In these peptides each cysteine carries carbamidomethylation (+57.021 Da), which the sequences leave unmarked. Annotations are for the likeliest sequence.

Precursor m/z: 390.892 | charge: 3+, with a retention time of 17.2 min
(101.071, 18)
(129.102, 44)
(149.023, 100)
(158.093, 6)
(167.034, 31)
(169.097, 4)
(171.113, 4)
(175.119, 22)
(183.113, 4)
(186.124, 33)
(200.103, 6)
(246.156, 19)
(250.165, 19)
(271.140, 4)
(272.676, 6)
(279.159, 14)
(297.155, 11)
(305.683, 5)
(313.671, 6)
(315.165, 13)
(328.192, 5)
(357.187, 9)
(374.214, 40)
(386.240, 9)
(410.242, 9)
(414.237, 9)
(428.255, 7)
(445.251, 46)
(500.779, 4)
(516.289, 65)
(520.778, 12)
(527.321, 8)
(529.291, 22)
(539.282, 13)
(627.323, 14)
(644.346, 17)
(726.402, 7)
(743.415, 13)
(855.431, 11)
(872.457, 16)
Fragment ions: y1 = 175.119; y2 = 246.156; y3 = 374.214; y4 = 445.251; y5 = 516.289; y6 = 644.346; y7 = 743.415; y8 = 872.457; y9(2+) = 500.779; y10(2+) = 529.291; b2 = 171.113; b4 = 428.255; b5 = 527.321; b6(2+) = 328.192; y1-NH3 = 158.093; y3-NH3 = 357.187; y6-NH3 = 627.323; y8-NH3 = 855.431; y10-NH3(2+) = 520.778; b4-H2O = 410.242; internal GK = 186.124; internal QA = 200.103; internal QAA = 271.140; internal GKE-H2O = 297.155; internal GKE = 315.165; internal GKEV = 414.237; immonium Q = 101.071
Likeliest peptide: LGKEVQAAQAR
Confidence: firm
Mods: none | From protein: Apolipoprotein E (Apoe, P08226) | Organism: Mus musculus | Order not shown by the fragments: none

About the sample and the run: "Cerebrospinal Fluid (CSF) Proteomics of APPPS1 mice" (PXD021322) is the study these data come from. Species sampled: Mus musculus. Protein cleavage by trypsin. Measured on Q Exactive (HCD).